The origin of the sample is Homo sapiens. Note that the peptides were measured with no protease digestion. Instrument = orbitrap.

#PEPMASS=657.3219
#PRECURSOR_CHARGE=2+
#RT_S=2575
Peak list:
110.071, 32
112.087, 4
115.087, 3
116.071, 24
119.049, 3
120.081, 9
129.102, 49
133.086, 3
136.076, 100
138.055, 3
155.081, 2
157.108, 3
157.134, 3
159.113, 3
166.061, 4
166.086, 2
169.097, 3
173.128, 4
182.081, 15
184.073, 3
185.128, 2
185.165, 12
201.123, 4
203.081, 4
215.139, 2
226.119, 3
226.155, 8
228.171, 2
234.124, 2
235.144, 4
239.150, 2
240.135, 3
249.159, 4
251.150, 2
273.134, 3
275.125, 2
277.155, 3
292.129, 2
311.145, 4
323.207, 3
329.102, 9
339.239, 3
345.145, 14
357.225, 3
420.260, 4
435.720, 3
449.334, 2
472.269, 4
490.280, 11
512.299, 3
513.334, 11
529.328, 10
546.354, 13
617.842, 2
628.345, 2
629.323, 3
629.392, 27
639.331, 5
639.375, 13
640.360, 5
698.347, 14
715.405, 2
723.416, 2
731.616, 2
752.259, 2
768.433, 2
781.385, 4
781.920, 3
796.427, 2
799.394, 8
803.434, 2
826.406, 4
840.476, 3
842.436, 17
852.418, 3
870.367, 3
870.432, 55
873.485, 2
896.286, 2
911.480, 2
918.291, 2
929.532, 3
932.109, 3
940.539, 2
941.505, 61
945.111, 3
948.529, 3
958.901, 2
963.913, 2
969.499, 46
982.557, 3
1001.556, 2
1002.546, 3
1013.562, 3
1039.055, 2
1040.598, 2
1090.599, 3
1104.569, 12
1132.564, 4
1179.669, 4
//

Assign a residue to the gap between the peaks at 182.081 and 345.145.
The separation is 163.064, consistent with tyrosine (Y) at residue mass 163.063.

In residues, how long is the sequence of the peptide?
The peptide is 11 residues long.

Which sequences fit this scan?
SLRPEDTAVYY
Assignment confidence: very high, 99%

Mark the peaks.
[(112.087, "imm R-NH3"), (136.076, "imm Y"), (173.128, "a_2"), (182.081, "y_1"), (201.123, "b_2"), (345.145, "y_2"), (357.225, "b_3"), (435.720, "b_8++"), (698.347, "b_6"), (781.385, "b_7-H2O"), (799.394, "b_7"), (842.436, "a_8"), (852.418, "b_8-H2O"), (870.432, "b_8"), (941.505, "a_9"), (969.499, "b_9"), (1104.569, "a_10"), (1132.564, "b_10")]